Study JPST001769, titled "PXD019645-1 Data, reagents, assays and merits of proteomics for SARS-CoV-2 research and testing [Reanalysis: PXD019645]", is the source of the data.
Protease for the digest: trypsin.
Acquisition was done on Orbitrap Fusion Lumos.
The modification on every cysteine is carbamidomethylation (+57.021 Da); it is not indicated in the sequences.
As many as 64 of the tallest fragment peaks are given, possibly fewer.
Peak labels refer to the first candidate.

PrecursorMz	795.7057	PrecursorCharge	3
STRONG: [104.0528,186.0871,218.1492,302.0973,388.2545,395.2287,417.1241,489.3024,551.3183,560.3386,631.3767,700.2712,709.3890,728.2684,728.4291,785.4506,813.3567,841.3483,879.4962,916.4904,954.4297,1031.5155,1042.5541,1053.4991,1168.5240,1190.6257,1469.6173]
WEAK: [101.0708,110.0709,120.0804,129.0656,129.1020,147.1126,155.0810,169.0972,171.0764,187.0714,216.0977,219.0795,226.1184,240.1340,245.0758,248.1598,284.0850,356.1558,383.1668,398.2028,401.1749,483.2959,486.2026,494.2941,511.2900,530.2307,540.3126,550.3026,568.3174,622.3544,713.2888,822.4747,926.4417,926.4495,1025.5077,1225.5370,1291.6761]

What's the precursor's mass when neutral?
2384.095 Da, calculated as (m/z − 1.00728) × 3.

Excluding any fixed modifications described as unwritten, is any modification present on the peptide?
None to report.

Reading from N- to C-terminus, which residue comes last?
K (lysine).

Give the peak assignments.
m/z 147.1126: y1
m/z 218.1492: y2
m/z 388.2545: y4
m/z 489.3024: y5
m/z 560.3386: y6
m/z 631.3767: y7
m/z 728.4291: y8
m/z 785.4506: y9
m/z 916.4904: y10
m/z 1031.5155: y11
m/z 129.0656: b2
m/z 728.2684: b7
m/z 841.3483: b8
m/z 954.4297: b9
m/z 1053.4991: b10
m/z 1168.5240: b11
m/z 1469.6173: b14
m/z 129.1020: y1-H2O
m/z 101.0708: a2
m/z 216.0977: a3
m/z 700.2712: a7
m/z 813.3567: a8
m/z 926.4417: a9
m/z 1025.5077: a10
m/z 155.0810: internal GP
m/z 169.0972: internal PA
m/z 187.0714: internal AD
m/z 226.1184: internal GPA
m/z 240.1340: internal PAA
m/z 245.0758: internal ED
m/z 302.0973: internal ADD
m/z 398.2028: internal PAATG
m/z 417.1241: internal DGED
m/z 511.2900: internal PAATGI
m/z 104.0528: imm(M)
m/z 110.0709: imm(H)

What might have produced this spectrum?
GADDTMHILVDGEDMGPAATGIAK
P(correct): 99%

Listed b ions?
b2, b7, b8, b9, b10, b11 and b14.

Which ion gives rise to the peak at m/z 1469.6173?
For m/z 1469.6173, the assignment is b14: the first 14 residues (GADDTMHILVDGED), charge 1+.

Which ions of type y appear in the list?
y1, y2, y4, y5, y6, y7, y8, y9, y10 and y11.

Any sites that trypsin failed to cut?
None.